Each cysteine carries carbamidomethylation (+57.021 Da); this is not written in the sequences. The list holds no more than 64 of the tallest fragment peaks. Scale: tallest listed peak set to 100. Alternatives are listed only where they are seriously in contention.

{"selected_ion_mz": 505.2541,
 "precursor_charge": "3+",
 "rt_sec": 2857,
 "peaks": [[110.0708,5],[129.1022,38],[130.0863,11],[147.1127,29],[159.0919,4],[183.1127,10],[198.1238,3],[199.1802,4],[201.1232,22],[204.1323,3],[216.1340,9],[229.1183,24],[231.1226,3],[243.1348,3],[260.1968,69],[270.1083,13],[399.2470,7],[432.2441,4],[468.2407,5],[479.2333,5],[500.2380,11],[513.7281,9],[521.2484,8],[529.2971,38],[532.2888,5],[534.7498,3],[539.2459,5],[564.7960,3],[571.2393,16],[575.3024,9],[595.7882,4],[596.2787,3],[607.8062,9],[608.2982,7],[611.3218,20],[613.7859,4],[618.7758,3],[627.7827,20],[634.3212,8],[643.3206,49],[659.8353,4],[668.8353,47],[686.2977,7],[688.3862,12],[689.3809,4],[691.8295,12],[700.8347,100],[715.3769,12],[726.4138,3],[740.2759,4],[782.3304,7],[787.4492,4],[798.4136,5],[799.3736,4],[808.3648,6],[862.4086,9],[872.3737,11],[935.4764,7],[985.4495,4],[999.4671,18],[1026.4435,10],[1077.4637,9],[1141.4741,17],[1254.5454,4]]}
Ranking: {"IDASKHM[Oxidation]WPGDIK": 0.50, "LDASKHM[Oxidation]WPGDIK": 0.50}
The sequence fits with Ile and with Leu.
What each peak is for the leading candidate:
- imm H, 110.0708
- y1-H2O, 129.1022
- y1-NH3, 130.0863
- y1, 147.1127
- imm W, 159.0919
- int(SK-H2O), 198.1238
- a2, 201.1232
- int(SK), 216.1340
- b2, 229.1183
- y2, 260.1968
- int(PGD), 270.1083
- y4, 432.2441
- y8-CH4SO^2, 468.2407
- y8^2, 500.2380
- y5, 529.2971
- y10^2, 607.8062
- y11-CH4SO^2, 611.3218
- b11-H2O^2, 618.7758
- b11^2, 627.7827
- y11^2, 643.3206
- y12-CH4SO^2, 668.8353
- y12-H2O^2, 691.8295
- y12^2, 700.8347
- y6, 715.3769
- y7-CH4SO, 798.4136
- b7, 799.3736
- y7, 862.4086
- y8-CH4SO, 935.4764
- b8, 985.4495
- y8, 999.4671
- b11, 1254.5454

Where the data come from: The sample originates from Homo sapiens. Protein digestion was performed with trypsin. MS2 fragmentation method: HCD.